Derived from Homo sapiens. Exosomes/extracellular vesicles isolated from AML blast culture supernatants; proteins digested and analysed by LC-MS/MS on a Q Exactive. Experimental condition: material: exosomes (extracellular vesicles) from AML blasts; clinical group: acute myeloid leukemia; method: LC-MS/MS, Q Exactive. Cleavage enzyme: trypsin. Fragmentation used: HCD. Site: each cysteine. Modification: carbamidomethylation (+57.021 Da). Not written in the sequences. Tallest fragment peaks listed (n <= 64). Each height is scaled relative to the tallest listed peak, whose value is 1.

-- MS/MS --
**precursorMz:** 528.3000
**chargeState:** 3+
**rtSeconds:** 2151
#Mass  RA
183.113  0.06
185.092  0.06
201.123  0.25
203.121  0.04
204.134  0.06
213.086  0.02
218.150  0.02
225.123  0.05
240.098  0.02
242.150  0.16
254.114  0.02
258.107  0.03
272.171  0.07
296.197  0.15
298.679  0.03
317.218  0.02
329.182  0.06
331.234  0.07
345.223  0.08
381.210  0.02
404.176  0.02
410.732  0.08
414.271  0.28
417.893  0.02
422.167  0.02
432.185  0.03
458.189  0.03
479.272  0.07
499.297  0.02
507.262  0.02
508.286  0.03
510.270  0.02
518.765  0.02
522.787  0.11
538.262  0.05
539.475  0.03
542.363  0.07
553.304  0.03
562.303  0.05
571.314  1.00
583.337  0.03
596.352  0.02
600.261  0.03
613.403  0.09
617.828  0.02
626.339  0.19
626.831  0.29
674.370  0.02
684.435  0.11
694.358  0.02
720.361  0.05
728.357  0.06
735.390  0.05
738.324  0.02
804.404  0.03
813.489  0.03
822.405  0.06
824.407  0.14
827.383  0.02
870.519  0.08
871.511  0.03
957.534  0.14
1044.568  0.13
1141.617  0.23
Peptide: LSLQPSSGEAAKPLGK (very strong)
Modifications: none; Elemental formula: C69H119N19O23; Theoretical neutral mass: 1581.8726 Da; Error: +3.5 ppm; Backbone bonds with an ion: 11 of 15; Protein match: Pro-interleukin-16 (IL16, Q14005); Protein positions: 862-877; Precursor neutral mass: 1581.878 Da; Order not shown by the fragments: L1-S2, L3-Q4, S7-G8, G15-K16
Interpreted peaks: b2-H2O at 183.113; int. PS at 185.092; b2 at 201.123; y2 at 204.134; int. GEA-H2O at 240.098; int. LQ at 242.150; int. GEA at 258.107; b3-H2O at 296.197; y3 at 317.218; int. SLQ at 329.182; y4 at 414.271; int. PSSGE at 458.189; y10²⁺ at 479.272; y11²⁺ at 522.787; y5 at 542.363; y12-H2O²⁺ at 562.303; y12²⁺ at 571.314; y6 at 613.403; y13-NH3²⁺ at 626.831; y7 at 684.435; y8 at 813.489; y10 at 957.534; y11 at 1044.568; y12 at 1141.617